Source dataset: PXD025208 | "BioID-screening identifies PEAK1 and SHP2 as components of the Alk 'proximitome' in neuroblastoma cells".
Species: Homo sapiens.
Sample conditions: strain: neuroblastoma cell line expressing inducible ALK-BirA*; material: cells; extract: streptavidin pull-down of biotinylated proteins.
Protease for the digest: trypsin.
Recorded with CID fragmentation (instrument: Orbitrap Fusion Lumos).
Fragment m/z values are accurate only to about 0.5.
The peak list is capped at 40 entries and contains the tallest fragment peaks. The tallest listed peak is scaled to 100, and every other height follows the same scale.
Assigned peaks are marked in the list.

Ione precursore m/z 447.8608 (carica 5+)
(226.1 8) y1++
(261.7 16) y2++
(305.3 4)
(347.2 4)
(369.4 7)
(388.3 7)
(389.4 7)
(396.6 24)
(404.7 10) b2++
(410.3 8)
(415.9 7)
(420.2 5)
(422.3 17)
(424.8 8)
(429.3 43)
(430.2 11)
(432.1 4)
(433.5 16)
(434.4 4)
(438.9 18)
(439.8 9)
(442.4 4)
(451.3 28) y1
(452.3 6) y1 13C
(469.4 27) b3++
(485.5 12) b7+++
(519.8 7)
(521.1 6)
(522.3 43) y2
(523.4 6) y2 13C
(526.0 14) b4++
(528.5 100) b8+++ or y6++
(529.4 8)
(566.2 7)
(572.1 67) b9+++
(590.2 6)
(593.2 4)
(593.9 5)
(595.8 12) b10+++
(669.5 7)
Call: [+304.2071]-K[+304.2071]AEIEHHEMAK[+304.2071]
How sure: confident, 99%
PTMs: a TMTpro tag on the N-terminus, a TMTpro tag on K1 and a TMTpro tag on K11 | Calculated mass: 2234.2663 Da | Matched intensity: 58% | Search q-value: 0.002 | Measured neutral mass: 2234.268 Da | Order not shown by the fragments: K1-A2, E5-H7, E8-M9